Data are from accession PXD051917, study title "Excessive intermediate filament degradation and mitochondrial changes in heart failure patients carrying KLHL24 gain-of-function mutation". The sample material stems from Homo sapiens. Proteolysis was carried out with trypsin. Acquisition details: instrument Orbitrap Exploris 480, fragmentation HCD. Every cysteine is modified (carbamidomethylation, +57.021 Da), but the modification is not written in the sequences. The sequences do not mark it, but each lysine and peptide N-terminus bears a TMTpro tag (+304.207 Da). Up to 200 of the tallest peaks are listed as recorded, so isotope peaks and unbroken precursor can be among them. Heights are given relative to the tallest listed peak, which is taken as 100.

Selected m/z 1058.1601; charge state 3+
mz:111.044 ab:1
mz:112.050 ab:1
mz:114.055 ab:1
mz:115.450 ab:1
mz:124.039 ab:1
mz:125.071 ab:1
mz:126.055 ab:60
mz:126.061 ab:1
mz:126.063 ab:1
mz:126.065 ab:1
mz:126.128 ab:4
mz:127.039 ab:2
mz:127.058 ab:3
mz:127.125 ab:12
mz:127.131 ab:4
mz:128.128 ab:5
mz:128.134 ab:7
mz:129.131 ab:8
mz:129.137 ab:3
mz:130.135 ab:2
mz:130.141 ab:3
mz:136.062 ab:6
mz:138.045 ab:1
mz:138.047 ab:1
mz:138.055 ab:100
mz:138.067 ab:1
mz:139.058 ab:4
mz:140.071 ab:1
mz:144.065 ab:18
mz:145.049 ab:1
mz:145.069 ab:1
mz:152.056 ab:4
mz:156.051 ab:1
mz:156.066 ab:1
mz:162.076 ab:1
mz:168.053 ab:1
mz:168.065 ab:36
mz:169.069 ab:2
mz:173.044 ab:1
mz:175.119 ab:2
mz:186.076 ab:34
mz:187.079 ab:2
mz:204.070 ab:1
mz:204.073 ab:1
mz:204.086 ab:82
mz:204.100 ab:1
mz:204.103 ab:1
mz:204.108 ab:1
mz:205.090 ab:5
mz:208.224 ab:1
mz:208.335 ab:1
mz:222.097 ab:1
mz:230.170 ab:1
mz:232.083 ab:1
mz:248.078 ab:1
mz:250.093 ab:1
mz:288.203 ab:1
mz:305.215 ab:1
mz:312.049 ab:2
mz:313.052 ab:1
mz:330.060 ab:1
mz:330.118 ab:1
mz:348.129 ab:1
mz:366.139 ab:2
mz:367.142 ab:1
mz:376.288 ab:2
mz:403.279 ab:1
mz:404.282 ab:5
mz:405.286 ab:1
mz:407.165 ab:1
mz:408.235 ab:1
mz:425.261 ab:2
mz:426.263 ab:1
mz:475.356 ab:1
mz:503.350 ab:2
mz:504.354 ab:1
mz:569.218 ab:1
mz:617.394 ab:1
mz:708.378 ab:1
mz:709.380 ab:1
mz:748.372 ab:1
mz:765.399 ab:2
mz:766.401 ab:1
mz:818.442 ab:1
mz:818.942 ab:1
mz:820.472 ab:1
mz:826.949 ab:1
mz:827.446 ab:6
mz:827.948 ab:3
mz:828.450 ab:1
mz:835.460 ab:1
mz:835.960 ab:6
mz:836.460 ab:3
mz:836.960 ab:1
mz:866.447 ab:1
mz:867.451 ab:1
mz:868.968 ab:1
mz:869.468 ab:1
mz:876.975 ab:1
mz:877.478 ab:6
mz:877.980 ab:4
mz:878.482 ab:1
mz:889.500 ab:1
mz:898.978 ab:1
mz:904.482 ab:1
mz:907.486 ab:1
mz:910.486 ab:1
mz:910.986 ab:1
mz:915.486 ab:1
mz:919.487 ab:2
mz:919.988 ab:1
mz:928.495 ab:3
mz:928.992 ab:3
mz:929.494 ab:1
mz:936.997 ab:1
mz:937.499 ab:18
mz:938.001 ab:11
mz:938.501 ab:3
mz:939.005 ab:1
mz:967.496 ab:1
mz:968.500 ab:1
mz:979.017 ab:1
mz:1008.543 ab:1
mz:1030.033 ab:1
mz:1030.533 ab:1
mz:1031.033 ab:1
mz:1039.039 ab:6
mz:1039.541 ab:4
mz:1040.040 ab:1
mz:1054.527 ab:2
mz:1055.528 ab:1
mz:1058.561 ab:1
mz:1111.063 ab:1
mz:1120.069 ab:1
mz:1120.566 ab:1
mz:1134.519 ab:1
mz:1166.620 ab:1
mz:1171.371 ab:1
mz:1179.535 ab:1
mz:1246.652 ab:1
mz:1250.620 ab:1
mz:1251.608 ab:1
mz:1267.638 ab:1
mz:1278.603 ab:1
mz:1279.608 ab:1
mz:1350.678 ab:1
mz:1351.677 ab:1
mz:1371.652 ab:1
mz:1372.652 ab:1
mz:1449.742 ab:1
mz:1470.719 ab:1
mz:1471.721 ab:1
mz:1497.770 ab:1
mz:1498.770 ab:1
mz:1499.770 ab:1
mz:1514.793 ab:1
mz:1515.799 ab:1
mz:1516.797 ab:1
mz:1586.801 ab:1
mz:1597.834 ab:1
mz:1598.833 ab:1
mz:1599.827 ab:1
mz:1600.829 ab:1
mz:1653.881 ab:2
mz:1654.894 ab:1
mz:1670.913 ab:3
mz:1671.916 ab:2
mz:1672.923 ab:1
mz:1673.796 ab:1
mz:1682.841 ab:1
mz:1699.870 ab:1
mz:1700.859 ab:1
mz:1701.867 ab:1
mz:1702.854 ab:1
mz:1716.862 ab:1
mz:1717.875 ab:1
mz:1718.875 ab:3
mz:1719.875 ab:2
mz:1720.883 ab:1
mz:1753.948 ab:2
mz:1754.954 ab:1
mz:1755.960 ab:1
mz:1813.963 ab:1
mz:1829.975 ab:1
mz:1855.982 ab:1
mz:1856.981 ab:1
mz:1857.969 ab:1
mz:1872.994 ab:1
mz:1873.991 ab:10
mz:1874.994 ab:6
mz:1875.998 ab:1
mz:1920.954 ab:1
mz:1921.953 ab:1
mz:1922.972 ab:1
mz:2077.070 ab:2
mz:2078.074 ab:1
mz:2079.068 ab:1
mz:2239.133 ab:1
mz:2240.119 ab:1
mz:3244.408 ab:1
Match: VVN(+1501.56)STTGPGEHLR (90%)
Modified residues: an N-glycan of composition HexNAc5Hex3 on N3
Elemental formula: C123[13C]7H215N25[15N]2O63
Calculated mass: 3171.4626 Da
Share of listed intensity explained: 71%
Backbone bonds with an ion: 9 of 12
Taxon: Homo sapiens
Neutral mass: 3171.458 Da
Stretches of unproven order: P8-E10, H11-L12
Peak assignments: reporter ion at 126.128; reporter ion at 127.125; reporter ion at 127.131; reporter ion at 128.128; reporter ion at 128.134; reporter ion at 129.131; reporter ion at 129.137; reporter ion at 130.135; reporter ion at 130.141; HexNAc fragment at 138.055; HexNAc fragment isotope at 139.058; HexNAc fragment at 144.065; HexNAc fragment isotope at 145.069; HexNAc-2H2O at 168.065; HexNAc-2H2O isotope at 169.069; y(1) at 175.119; HexNAc-H2O at 186.076; HexNAc-H2O isotope at 187.079; HexNAc at 204.086; whole tag at 305.215; HexHexNAc at 366.139; HexHexNAc isotope at 367.142; a(1) at 376.288; b(1) at 404.282; b(1) isotope at 405.286; y(3) at 425.261; y(3) isotope at 426.263; b(2) at 503.350; b(2) isotope at 504.354; y(6) at 708.378; y(6) isotope at 709.380; y(7) at 765.399; y(7) isotope at 766.401; Y0^2+ at 835.960; Y0^2+ isotope at 836.460; Y0^2+ 2nd isotope at 836.960; y(8) at 866.447; y(8) isotope at 867.451; Y1^2+ at 937.499; Y1^2+ isotope at 938.001; Y1^2+ 2nd isotope at 938.501; Y1^2+ 3rd isotope at 939.005; y(9) at 967.496; y(9) isotope at 968.500; Y2^2+ at 1039.039; Y2^2+ isotope at 1039.541; Y2^2+ 2nd isotope at 1040.040; y(10) at 1054.527; y(10) isotope at 1055.528; Y0 at 1670.913; Y0 isotope at 1671.916; Y0 2nd isotope at 1672.923; Y1 at 1873.991; Y1 isotope at 1874.994; Y1 2nd isotope at 1875.998; Y2 at 2077.070; Y2 isotope at 2078.074; Y2 2nd isotope at 2079.068